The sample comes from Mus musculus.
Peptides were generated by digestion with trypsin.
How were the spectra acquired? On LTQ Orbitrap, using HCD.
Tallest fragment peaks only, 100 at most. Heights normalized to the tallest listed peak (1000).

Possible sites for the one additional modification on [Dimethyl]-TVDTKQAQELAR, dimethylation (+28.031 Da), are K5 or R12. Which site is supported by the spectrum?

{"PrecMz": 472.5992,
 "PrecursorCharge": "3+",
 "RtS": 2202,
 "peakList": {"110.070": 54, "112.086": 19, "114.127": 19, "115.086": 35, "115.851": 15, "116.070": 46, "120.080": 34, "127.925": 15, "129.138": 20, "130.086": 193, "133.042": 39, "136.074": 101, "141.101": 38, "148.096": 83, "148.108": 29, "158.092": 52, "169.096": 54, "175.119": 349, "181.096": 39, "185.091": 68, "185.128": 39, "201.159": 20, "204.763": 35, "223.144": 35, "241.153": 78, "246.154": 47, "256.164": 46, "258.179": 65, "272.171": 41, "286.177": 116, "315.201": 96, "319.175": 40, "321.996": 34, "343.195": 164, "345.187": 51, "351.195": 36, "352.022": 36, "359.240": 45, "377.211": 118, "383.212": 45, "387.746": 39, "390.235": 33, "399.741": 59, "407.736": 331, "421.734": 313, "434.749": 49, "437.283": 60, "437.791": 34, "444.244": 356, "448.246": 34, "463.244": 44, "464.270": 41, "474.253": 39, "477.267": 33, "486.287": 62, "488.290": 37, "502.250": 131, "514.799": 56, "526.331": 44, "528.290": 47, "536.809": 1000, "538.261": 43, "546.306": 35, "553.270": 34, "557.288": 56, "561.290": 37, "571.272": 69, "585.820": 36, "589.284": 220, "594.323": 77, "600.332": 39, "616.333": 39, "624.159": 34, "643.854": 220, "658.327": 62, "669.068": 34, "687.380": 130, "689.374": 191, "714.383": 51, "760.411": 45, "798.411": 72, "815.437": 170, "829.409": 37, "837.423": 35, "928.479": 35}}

Supporting ion data: y1 at 175.119, y6 at 687.380 and y7 at 815.437. Fit: K5, not R12. The site is K5: [Dimethyl]-TVDTK[Dimethyl]QAQELAR.

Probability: 0.90
Annotation:
y9++	536.809
y1	175.119
y11++	643.854
b1	130.086
y7	815.437
y6	687.380
y10++	594.323
y7-NH3	798.411
y8++	486.287
y1-NH3	158.092
y2	246.154
y9-NH3++	528.290
y3	359.240
y5	616.333
b10++	585.820
a2	201.159
R-NH3 immonium	112.086